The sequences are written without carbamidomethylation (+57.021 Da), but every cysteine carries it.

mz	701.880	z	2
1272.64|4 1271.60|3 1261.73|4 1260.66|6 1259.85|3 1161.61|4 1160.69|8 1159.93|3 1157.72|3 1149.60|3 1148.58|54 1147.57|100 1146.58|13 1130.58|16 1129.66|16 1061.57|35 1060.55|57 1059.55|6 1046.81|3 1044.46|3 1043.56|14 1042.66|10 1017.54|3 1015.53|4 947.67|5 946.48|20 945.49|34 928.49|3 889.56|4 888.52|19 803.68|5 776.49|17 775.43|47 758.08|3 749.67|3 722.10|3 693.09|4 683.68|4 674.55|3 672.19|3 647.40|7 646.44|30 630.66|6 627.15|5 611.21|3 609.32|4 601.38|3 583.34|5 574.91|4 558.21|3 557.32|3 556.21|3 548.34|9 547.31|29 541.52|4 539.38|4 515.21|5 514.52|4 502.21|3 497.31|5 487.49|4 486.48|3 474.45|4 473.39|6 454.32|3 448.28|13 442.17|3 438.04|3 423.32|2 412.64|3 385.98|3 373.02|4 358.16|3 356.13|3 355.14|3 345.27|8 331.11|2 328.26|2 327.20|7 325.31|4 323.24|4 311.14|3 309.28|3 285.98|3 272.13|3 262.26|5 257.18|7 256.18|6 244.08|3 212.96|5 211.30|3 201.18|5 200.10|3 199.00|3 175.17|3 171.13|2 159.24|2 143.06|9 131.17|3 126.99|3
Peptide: RVTTGEMLVGPSR
Confidence: 0.90
Molecular formula: C58H103N19O19S
Share of listed intensity explained: 40%
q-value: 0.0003
Order not fixed by the main ion series: R1-V2, G5-M7, L8-P11
Peak annotations: 175.17 (y1), 256.18 (b2), 262.26 (y2), 775.43 (b7), 776.49 (b7 isotope), 888.52 (y8 or b8), 928.49 (y9-NH3), 945.49 (y9), 946.48 (y9 isotope), 1129.66 (y11-H2O), 1130.58 (y11-NH3), 1147.57 (y11), 1148.58 (y11 isotope)

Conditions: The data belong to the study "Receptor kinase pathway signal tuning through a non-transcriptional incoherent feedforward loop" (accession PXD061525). The sample was sourced from Arabidopsis thaliana. Sample conditions: treatment: CLE45 peptide; material: roots; dose: 20 nM; time: 3 h treatment; extract: anti-GFP immunoprecipitate, gel lane 15-250 kDa. Protein digestion was performed with trypsin. The mass spectrometer used for acquisition was Orbitrap Fusion. Fragment masses are of low resolution, good to about 0.5 m/z.